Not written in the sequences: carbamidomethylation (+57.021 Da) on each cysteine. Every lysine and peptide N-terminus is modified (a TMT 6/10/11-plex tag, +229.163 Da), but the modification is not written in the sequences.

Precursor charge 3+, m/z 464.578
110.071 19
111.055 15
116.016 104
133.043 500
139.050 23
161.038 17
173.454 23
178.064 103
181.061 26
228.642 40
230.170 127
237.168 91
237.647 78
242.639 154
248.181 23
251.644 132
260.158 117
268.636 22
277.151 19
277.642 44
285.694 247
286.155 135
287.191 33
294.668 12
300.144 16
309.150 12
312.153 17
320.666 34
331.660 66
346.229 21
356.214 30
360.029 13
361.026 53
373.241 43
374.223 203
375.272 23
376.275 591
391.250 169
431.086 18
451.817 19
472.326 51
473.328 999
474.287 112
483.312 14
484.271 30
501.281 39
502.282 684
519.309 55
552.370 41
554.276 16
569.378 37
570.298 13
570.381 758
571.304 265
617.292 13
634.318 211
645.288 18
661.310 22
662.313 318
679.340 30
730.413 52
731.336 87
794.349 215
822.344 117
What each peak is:
y2+ 473.328
y3+ 570.381
b3+ 502.282
y1+ 376.275
imm(C(cam)) 133.043
b4+ 662.313
y3++ 285.694
a5+ 794.349
a4+ 634.318
b2+ 374.223
tag ion 230.170
b5+ 822.344
a3+ 474.287
y2++ 237.168
y4+ 730.413
y3-H2O+ 552.370
b1+ 287.191
b2-H2O+ 356.214
b3-H2O+ 484.271
a2+ 346.229
b4-NH3+ 645.288
Interpretation: GSQCCPPK
Est. probability: 99%
Share of listed intensity explained: 71% | Cleavages seen: 7 of 7 | From protein: Sperm mitochondrial-associated cysteine-rich protein (SMCP, P49901) | Order not fixed by the main ion series: none

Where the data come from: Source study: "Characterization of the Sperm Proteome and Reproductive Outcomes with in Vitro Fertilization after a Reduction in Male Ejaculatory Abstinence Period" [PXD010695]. The sample originates from Homo sapiens. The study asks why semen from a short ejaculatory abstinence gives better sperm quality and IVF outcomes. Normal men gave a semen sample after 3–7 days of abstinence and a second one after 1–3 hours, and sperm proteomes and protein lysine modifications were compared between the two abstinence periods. Sample details: material: sperm from semen; clinical group: normal. Peptides were generated by digestion with trypsin. Fragmentation: HCD; instrument: Orbitrap Fusion.